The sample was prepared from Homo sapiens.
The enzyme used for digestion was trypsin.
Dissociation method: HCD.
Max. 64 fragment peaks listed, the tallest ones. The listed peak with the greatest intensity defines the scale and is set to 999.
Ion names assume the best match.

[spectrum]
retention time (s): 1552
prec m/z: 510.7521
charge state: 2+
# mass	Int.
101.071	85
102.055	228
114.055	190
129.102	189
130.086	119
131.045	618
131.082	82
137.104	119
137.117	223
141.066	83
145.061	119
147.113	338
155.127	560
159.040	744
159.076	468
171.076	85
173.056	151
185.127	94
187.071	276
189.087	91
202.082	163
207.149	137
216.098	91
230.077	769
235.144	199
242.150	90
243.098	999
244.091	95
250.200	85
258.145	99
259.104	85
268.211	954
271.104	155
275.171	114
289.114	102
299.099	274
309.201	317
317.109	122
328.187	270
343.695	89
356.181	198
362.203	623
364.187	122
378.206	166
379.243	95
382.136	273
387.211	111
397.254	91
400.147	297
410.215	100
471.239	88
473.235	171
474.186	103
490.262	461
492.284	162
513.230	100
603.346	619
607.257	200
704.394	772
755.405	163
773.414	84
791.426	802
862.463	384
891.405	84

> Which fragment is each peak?
  147.113 y1 +K
  275.171 y2 +Q
  362.203 y3 +S
  490.262 y4 +Q
  603.346 y5 +L
  704.394 y6 +T
  791.426 y7 +S
  862.463 y8 +A
  159.040 b1 +(carb)-D
  230.077 b2 +A
  317.109 b3 +S
  129.102 y1-H2O
  130.086 y1-NH3
  258.145 y2-NH3
  473.235 y4-NH3
  343.695 y6-H2O++
  773.414 y7-H2O
  387.211 y7-H2O++
  299.099 b3-H2O
  400.147 b4-H2O
  513.230 b5-H2O
  131.045 a1
  202.082 a2
  289.114 a3
  131.082 int. AS-CO
  141.066 int. AS-H2O
  159.076 int. AS
  171.076 int. ST-H2O
  189.087 int. ST
  216.098 int. QS
  242.150 int. LQ
  101.071 imm Q

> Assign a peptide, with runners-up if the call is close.
1. (carb)-DASTLQSQK [confident, 99%]

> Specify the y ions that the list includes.
y1, y2, y3, y4, y5, y6, y7 and y8.

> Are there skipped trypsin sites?
Zero.

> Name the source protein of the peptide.
High mobility group nucleosome-binding domain-containing protein 4 (HMGN4, O00479), residues 74 to 82.

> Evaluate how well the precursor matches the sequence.
From the calculated m/z, 510.7515, an error of +1.3 ppm follows.